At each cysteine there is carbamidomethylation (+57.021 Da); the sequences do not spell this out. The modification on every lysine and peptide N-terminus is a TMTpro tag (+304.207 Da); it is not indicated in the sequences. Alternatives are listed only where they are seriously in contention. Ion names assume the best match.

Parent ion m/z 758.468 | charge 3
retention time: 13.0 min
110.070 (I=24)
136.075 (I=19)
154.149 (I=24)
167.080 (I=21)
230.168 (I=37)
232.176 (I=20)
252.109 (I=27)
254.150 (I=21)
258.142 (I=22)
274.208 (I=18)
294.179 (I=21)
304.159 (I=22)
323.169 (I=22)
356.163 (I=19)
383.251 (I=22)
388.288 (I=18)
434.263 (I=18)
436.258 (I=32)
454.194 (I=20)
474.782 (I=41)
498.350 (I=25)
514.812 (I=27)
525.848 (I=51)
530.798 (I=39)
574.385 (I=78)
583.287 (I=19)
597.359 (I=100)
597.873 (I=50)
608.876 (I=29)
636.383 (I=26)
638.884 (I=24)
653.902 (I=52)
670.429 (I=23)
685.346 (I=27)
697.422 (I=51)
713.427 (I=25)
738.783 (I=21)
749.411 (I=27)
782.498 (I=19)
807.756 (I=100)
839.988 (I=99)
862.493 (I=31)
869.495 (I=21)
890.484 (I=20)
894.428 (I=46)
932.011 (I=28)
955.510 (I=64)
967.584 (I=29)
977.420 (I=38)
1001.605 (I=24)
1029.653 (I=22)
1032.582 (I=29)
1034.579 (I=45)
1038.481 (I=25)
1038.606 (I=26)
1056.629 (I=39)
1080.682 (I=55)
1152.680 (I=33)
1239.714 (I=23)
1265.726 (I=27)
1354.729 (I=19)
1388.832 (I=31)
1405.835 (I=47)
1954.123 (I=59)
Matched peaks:
mz,ion
383.251,y(7)-H2O 2+
597.359,b(5) 2+
653.902,b(6) 2+
670.429,y(6)
697.422,b(7) 2+
967.584,y(9)
1080.682,y(10)
1388.832,y(13)-NH3
1405.835,y(13)
Interpretation: KMPLDLSPLATPIIR
Est. probability: 0.90
Formula: C92[13C]14H183N21[15N]4O26S | Explained intensity: 19% | Bond coverage: 5 of 14 | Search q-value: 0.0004 | Protein: Cyclic AMP-dependent transcription factor ATF-2 (ATF2, P15336) | Protein positions: 106-120 | Order not fixed by the main ion series: K1-M2, P3-D5, P8-L9, A10-R15

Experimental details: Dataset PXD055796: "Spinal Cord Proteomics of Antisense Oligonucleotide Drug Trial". The sample analysed here came from Homo sapiens. Sample details: run type: fraction series; material: spinal cord tissue; extract: high-pH reversed-phase peptide fraction; fraction: 49. The sample was digested using trypsin. The fragmentation method was HCD, and the measurements were made on Orbitrap Astral.